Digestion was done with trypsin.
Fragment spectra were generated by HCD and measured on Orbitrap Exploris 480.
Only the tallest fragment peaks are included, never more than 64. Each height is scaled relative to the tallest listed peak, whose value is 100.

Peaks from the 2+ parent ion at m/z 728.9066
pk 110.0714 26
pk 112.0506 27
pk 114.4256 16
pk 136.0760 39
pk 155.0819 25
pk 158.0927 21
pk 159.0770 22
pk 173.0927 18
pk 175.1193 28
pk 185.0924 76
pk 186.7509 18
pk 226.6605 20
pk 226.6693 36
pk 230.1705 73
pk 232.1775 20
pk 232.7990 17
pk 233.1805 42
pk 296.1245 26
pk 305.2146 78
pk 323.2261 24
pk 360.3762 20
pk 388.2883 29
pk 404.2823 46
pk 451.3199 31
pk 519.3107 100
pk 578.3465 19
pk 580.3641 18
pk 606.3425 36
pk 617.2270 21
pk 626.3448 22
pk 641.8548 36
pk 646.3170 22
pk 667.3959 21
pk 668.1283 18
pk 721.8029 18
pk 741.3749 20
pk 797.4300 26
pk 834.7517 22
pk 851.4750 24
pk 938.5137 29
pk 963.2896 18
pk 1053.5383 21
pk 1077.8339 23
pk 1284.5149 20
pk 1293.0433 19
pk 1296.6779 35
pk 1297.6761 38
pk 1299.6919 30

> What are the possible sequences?
(tmtpro)-VDSPSSEK(tmtpro) (0.99)

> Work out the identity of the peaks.
519.3107 b2; 305.2146 cleaved tag; 404.2823 b1; 606.3425 b3; 451.3199 y1; 938.5137 y6; 851.4750 y5; 1053.5383 y7; 667.3959 y3; 578.3465 a3; 580.3641 y2

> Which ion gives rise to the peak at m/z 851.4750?
m/z 851.4750 = y5; the last 5 residues (PSSEK), charge 1+.

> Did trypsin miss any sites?
No missed cleavages.

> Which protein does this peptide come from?
LIM and calponin homology domains-containing protein 1 (LIMCH1, Q9UPQ0), residues 748 to 755.